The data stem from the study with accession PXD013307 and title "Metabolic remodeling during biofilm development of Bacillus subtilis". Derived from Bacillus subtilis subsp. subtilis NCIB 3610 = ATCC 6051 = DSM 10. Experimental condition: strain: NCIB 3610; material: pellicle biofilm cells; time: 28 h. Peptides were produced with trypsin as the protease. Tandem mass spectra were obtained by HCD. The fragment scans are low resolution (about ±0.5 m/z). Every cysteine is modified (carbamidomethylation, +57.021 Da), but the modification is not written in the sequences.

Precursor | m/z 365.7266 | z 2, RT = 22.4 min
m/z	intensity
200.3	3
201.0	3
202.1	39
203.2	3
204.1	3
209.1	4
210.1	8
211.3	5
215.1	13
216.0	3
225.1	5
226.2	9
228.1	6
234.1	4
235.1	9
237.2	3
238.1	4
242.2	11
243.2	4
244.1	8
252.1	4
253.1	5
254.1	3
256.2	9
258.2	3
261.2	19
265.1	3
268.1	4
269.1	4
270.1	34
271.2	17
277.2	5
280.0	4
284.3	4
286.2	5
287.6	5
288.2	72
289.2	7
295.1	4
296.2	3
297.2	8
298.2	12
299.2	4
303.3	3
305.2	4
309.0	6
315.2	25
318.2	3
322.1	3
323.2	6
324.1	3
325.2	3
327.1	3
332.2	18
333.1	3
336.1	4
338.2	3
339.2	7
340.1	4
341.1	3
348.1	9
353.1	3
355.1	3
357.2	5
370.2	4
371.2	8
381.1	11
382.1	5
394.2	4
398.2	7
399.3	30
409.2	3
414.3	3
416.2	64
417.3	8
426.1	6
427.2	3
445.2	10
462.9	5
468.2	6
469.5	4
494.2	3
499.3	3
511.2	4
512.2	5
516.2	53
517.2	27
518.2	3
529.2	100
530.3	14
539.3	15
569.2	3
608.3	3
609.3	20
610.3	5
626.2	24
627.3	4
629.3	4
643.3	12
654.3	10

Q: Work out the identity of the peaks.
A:
y2 +NK: 261.2
y3 +A: 332.2
y4 +L: 445.2
y5 +A: 516.2
b2 +TI: 215.1
b3 +A: 286.2
b4 +L: 399.3
b3-H2O: 268.1
b4-H2O: 381.1
a3: 258.2
a4: 371.2
y3-NH3 or y6 2+: 315.2

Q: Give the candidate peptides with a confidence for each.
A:
  TIALANK | 98%

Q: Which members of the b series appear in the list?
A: b2, b3 and b4.